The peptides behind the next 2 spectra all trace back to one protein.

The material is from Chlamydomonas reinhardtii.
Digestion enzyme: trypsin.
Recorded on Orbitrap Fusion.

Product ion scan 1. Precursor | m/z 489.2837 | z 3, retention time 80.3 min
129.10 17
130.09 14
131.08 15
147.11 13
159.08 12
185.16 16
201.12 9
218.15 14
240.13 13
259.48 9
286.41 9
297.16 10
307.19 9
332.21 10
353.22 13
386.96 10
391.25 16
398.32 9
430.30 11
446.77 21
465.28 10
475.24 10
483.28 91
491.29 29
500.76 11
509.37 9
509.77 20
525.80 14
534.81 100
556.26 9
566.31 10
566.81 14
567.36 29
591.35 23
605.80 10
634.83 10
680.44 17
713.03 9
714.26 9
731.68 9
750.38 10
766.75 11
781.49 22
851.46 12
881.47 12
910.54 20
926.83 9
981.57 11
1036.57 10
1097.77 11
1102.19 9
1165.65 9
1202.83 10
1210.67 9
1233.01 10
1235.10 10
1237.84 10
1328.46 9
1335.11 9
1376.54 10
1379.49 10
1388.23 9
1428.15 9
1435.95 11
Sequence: QGVISAETLHLVAK
Posterior probability: 99%
Assignments: y10^2 at 534.81, precursor-18^3 at 483.28, y9^2 at 491.29, y5 at 567.36, y11^2 at 591.35, y7 at 781.49, y8-18^2 at 446.77, b10-18^2 at 509.77, y8 at 910.54, y1-18 at 129.10, y6 at 680.44, y7^2 at 391.25, internal-SA-28 at 131.08, y1-17 at 130.09, b11-18^2 M+1 at 566.81, y2 at 218.15, y10-18^2 at 525.80, y1 at 147.11, internal-SA at 159.08, b9-18 at 881.47, y4 at 430.30, y9 at 981.57, internal-TLHL at 465.28, b11-18^2 at 566.31, y2-17 at 201.12

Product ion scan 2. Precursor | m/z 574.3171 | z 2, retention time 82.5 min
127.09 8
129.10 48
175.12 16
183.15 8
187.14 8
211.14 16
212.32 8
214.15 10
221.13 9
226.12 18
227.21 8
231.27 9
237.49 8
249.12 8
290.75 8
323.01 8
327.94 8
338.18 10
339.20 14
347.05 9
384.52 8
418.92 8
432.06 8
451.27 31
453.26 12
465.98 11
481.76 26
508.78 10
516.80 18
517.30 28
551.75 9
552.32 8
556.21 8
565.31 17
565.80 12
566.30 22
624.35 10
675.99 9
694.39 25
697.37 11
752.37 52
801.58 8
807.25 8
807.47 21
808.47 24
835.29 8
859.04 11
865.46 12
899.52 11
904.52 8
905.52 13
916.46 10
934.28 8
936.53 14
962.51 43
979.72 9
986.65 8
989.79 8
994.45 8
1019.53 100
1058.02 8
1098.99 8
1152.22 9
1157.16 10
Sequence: KGPLWDLYR
Posterior probability: 99%
Assignments: y8 at 1019.53, y5 at 752.37, y7 at 962.51, y3 at 451.27, y7^2 at 481.76, y4 at 566.30, precursor-18^2 at 565.31, y1 at 175.12, precursor-17^2 at 565.80, y6 at 865.46, b6 at 697.37, y2 at 338.18
Likely also present: LPQLAATIYR (2+, m/z 573.34): b2 at 211.14, b3 at 339.20, y4 at 552.32, y6 at 694.39, y7 at 807.47

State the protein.
Sucrose phosphatase-like domain-containing protein (CHLRE_09g396500v5, A0A2K3DD66).

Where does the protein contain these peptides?
QGVISAETLHLVAK (41-54), KGPLWDLYR (135-143).

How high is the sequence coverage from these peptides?
23/289 residues (8%).